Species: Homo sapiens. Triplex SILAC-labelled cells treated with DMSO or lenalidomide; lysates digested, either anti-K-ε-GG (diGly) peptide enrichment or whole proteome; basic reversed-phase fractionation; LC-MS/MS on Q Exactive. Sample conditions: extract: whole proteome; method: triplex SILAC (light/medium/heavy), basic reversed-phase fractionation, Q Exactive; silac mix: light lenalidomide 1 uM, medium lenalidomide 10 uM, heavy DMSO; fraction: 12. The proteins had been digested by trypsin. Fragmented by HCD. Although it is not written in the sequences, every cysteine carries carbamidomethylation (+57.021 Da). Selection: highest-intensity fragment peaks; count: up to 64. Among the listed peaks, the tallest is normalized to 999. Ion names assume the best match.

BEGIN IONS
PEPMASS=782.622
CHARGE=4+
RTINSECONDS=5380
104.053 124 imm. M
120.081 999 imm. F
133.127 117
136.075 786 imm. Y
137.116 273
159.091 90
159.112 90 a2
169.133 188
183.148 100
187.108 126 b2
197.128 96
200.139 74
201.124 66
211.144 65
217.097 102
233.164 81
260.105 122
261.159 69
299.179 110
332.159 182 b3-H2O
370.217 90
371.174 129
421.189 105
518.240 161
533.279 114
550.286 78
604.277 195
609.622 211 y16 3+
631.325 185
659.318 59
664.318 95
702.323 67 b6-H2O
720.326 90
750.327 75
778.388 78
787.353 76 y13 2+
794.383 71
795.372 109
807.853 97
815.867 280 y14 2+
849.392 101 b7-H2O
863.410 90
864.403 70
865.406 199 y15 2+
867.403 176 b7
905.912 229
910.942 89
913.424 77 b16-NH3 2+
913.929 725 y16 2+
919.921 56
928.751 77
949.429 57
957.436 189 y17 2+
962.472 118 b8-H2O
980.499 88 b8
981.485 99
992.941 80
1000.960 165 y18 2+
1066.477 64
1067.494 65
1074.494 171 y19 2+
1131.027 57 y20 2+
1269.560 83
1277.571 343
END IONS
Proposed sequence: VSYPLCFIFSSPVGCKPEQQM(ox)MYAGSK (prob. 50%) / VSYPLCFIFSSPVGCKPEQQMM(ox)YAGSK (prob. 40%)
The fragments leave the site open.
Neutral mass: 3126.459 Da